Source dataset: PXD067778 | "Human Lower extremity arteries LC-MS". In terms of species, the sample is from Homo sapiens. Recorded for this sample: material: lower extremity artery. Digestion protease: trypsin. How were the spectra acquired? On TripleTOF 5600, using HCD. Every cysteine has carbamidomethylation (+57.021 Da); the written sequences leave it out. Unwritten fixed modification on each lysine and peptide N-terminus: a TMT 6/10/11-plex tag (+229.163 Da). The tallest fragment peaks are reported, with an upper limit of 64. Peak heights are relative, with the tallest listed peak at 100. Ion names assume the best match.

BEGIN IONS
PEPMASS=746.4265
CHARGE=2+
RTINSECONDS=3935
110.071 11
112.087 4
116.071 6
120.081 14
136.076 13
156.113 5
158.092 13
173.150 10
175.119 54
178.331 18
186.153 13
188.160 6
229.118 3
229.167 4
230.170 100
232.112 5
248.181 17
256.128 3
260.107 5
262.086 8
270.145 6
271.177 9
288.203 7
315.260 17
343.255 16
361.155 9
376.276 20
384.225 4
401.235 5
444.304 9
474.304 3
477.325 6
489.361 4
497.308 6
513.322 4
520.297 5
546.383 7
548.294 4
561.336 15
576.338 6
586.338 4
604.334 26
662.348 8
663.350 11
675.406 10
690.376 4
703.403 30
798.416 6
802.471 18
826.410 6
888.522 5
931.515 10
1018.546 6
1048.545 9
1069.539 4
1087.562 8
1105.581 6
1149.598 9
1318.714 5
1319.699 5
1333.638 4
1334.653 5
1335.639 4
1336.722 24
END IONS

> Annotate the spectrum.
- 112.087: Imm-R-NH3
- 158.092: y1-NH3
- 175.119: y1
- 230.170: cleaved tag
- 271.177: y2-NH3
- 288.203: y2
- 315.260: a1
- 343.255: b1
- 361.155: internal TCV
- 444.304: b2
- 474.304: y4
- 561.336: y5
- 576.338: a3
- 604.334: b3
- 675.406: a4
- 690.376: y6
- 703.403: b4
- 802.471: b5
- 888.522: y8
- 931.515: b6
- 1018.546: b7
- 1048.545: y9
- 1087.562: b8-H2O
- 1105.581: b8
- 1149.598: y10

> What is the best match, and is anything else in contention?
LTCVVESSVLR, probability 99%

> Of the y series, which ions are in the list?
y1, y2, y4, y5, y6, y8, y9 and y10.

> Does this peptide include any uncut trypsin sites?
Zero missed sites.